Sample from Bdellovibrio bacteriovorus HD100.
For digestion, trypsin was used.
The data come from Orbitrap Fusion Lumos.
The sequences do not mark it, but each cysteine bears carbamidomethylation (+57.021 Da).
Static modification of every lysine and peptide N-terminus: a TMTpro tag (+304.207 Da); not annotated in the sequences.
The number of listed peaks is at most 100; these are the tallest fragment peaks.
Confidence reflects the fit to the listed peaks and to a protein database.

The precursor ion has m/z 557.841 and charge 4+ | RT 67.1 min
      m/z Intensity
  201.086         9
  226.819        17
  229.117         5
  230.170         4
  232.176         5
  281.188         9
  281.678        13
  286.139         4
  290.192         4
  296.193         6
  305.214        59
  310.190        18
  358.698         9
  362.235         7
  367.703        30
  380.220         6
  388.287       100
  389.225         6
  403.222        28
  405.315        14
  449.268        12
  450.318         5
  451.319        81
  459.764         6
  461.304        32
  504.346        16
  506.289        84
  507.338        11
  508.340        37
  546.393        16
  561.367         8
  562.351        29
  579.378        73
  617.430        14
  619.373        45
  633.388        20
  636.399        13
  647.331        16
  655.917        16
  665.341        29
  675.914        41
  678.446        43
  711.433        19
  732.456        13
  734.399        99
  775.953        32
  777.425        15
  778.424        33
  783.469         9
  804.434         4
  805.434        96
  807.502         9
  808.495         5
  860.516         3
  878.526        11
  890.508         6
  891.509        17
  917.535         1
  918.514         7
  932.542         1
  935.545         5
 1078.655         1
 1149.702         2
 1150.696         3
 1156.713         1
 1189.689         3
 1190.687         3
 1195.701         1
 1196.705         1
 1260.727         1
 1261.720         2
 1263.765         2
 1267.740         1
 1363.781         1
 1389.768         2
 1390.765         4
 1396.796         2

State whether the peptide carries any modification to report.
No, nothing to report.

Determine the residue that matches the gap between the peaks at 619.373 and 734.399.
gap=115.026; residue=aspartate (D); residue mass=115.027

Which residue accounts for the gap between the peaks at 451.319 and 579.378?
A gap of 128.059 fits glutamine (Q), residue mass 128.059.

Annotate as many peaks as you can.
y1 +K: 451.319
y2 +Q: 579.378
y2^2+: 290.192
y3 +V: 678.446
y5 +AE: 878.526
y6^2+ +K: 655.917
b1 +G: 362.235
b2 +S: 449.268
b3 +G: 506.289
b4 +I: 619.373
b5 +D: 734.399
b6 +A: 805.434
b7 +L: 918.514
b8^2+ +K: 675.914
b9^2+ +A: 711.433
b10^2+ +E: 775.953
y2-H2O: 561.367
y2-NH3: 562.351
y2-NH3^2+: 281.678
y5-H2O: 860.516
AE internal: 201.086
ID internal: 229.117
GID internal: 286.139
KA internal: 504.346
LK internal: 546.393
ALK internal: 617.430
KAE internal: 633.388
DALK internal: 732.456
tag ion: 305.214

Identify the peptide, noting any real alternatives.
GSGIDALKAEVQK [confident]

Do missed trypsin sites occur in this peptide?
1, located after K8.

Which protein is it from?
Small ribosomal subunit protein uS3 (rpsC, Q6MJ20), residues 81 to 93.

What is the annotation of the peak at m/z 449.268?
Peak m/z 449.268 -> b2: the first 2 residues (GS), charge 1+.

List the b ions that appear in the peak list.
b1, b2, b3, b4, b5, b6, b7, b8, b9 and b10.